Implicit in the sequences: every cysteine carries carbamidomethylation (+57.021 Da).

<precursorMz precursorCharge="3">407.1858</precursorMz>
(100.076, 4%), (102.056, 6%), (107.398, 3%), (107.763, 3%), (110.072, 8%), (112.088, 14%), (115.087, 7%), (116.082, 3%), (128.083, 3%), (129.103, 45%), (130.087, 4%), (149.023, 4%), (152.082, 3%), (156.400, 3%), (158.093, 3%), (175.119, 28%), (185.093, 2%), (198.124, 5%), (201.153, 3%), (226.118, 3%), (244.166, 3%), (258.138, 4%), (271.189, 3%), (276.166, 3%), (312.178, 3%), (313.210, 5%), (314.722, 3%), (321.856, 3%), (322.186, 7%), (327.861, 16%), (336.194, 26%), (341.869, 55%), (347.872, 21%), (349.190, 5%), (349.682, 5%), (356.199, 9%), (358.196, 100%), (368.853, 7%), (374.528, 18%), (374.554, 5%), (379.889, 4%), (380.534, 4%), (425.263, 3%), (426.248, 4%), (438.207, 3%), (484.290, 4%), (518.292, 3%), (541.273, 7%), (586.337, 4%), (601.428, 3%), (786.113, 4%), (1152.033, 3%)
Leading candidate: no peptide assigned

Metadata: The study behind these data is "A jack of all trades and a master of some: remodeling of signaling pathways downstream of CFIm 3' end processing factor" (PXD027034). Sample source (organism): Homo sapiens. Sample conditions: material: cultured cells (cell line). The mass spectrometer used for acquisition was Q Exactive HF.